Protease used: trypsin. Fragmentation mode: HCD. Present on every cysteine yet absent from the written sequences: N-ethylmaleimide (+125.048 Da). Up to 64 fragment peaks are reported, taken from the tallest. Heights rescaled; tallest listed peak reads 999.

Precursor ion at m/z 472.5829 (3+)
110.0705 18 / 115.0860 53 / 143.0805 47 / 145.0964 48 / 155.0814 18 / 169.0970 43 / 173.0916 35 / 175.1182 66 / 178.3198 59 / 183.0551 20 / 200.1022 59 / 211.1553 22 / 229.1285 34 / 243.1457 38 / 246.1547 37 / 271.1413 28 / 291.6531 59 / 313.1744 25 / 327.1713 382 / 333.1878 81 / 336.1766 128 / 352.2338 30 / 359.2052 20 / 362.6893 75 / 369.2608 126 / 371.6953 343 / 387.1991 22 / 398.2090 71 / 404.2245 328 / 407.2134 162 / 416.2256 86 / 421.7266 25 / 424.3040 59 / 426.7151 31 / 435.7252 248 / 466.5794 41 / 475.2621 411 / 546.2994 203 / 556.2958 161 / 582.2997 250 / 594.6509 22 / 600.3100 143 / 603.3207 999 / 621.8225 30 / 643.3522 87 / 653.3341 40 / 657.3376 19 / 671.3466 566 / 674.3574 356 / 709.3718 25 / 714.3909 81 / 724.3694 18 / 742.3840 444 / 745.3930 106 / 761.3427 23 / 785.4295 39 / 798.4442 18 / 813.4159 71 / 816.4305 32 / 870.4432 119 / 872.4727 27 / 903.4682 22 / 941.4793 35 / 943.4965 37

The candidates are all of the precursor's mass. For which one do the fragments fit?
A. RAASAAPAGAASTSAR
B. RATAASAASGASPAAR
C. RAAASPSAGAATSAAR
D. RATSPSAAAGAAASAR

Option: D; peptide: RATSPSAAAGAAASAR.

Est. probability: 0.99
Peaks accounted for: 115.0860 internal-AA-CO, 143.0805 internal-AA, 145.0964 internal-AT-CO, 155.0814 internal-AT-H2O, 173.0916 internal-AT, 175.1182 y1, 200.1022 b4-NH3++, 229.1285 y2-NH3, 246.1547 y2, 271.1413 internal-AAAG, 291.6531 b6-H2O++, 327.1713 b7-H2O++, 333.1878 y3, 336.1766 b7++, 362.6893 b8-H2O++, 371.6953 b8++, 387.1991 y4-NH3, 404.2245 y4, 407.2134 b9++, 416.2256 b4, 426.7151 b10-H2O++, 435.7252 b10++, 466.5794 precursor-H2O+++, 475.2621 y5, 546.2994 y6, 582.2997 b6-H2O, 600.3100 b6, 603.3207 y7, 643.3522 a7, 653.3341 b7-H2O, 657.3376 y8-NH3, 671.3466 b7, 674.3574 y8, 714.3909 a8, 724.3694 b8-H2O, 742.3840 b8, 745.3930 y9, 785.4295 a9, 813.4159 b9, 816.4305 y10, 870.4432 b10, 903.4682 y11, 941.4793 b11